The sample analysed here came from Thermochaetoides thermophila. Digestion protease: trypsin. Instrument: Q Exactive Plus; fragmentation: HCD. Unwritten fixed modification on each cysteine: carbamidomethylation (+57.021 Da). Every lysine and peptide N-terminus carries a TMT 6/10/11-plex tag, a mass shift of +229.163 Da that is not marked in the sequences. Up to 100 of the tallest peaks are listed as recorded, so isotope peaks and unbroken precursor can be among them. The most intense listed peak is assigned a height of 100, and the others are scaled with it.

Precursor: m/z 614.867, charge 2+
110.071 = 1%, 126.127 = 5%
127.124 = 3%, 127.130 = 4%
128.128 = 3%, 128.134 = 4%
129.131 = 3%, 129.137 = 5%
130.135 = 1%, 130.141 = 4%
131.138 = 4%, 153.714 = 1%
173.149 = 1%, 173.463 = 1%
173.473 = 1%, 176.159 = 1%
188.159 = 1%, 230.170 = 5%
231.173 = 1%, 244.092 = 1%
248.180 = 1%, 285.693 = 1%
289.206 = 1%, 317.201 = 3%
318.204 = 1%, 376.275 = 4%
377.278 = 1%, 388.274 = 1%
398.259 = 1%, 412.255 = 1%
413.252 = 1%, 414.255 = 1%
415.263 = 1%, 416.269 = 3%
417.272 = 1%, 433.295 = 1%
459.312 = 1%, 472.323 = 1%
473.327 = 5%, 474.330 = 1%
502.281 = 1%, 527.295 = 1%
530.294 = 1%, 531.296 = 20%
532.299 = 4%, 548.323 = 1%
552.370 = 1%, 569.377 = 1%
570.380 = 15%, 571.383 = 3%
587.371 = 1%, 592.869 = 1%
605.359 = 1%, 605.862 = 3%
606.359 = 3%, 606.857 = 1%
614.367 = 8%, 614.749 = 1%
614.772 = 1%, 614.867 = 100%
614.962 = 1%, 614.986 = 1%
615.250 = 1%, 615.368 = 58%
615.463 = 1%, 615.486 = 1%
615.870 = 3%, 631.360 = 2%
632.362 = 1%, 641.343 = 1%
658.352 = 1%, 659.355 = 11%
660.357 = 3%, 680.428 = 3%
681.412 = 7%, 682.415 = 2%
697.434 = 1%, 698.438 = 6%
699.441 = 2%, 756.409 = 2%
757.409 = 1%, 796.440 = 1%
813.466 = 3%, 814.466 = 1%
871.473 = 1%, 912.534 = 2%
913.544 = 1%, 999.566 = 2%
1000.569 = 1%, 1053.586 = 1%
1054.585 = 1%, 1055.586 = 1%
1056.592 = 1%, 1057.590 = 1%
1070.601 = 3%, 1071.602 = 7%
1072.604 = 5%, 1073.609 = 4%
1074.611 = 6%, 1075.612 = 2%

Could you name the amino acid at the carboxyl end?
K, that is, lysine.

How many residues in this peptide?
Residues: 7.

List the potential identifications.
#1 SVDQPPK	99%

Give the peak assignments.
y1 (376.275) | y2 (473.327) | y3 (570.380) | y4 (698.438) | y5 (813.466) | y6 (912.534) | b1 (317.201) | b2 (416.269) | b3 (531.296) | b4 (659.355) | b5 (756.409) | y3-H2O (552.370) | y4-H2O (680.428) | y4-NH3 (681.412) | y5-NH3 (796.440) | b2-H2O (398.259) | b4-H2O (641.343) | a1 (289.206) | a2 (388.274) | a4 (631.360) | precursor-H2O++ (605.862) | precursor-NH3++ (606.359) | precursor++ (614.867) | int. DQ (244.092) | tag ion (230.170) | reporter (126.127) | reporter (127.124) | reporter (127.130) | reporter (128.128) | reporter (128.134) | reporter (129.131) | reporter (129.137) | reporter (130.135) | reporter (130.141) | reporter (131.138) | tag ion isotope (231.173) | b1 isotope (318.204) | y1 isotope (377.278) | b2 isotope (417.272) | y2 isotope (474.330) | b3 isotope (532.299) | y3 isotope (571.383) | precursor-NH3++ isotope (606.857) | a4 isotope (632.362) | b4 isotope (660.357) | y4-NH3 isotope (682.415) | y4 isotope (699.441) | b5 isotope (757.409) | y5 isotope (814.466) | y6 isotope (913.544)

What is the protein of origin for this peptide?
Mitochondrial import inner membrane translocase subunit tim23 (CTHT_0024480, G0S5E1, Chaetomium thermophilum), residues 132 to 138.

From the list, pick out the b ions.
b1, b2, b3, b4 and b5.

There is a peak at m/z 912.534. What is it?
What appears at m/z 912.534 is y6, namely the last 6 residues (VDQPPK), charge 1+.

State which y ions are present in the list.
y1, y2, y3, y4, y5 and y6.